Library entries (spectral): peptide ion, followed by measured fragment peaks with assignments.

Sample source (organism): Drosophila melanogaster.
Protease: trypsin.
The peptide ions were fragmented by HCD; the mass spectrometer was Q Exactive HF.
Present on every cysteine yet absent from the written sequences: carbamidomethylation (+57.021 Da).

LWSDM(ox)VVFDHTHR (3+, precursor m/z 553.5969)
  [120.081:21] (immonium F)
  [126.221:6]
  [129.102:24]
  [130.065:25]
  [130.086:17]
  [132.081:30]
  [133.043:6]
  [136.076:42]
  [141.102:100]
  [143.118:6]
  [147.113:27]
  [159.092:47] (immonium W)
  [159.113:14]
  [170.060:7]
  [173.129:13]
  [175.119:45] (y1)
  [183.150:7]
  [185.165:20]
  [187.087:35]
  [187.144:34]
  [201.123:8]
  [207.113:16]
  [213.160:17]
  [215.139:20]
  [218.941:20]
  [218.968:62]
  [219.116:5]
  [227.177:6]
  [228.134:8]
  [235.107:14]
  [247.110:6]
  [262.140:8]
  [263.070:12]
  [272.176:55] (a2)
  [286.103:15]
  [300.171:17] (b2)
  [312.178:8] (y2)
  [350.102:37] (internal SDM(ox))
  [385.172:7]
  [385.256:8]
  [413.225:17] (y3)
  [421.174:7]
  [449.168:15] (internal SDM(ox)V)
  [456.233:12] (y7²⁺)
  [490.940:7]
  [548.241:6]
  [550.285:59] (y4)
  [579.278:7] (y9²⁺)
  [599.172:6]
  [627.166:8]
  [639.298:7]
  [647.300:5] (y5-H2O)
  [648.309:25] (y11-CH4SO²⁺)
  [665.312:29] (y5)
  [666.328:19]
  [676.344:7]
  [680.310:17] (y11²⁺)
  [777.380:6]
  [794.390:15]
  [812.380:83] (y6)
  [871.392:16]
  [893.458:26]
  [911.452:69] (y7)
  [1010.521:24] (y8)
Certainty: very strong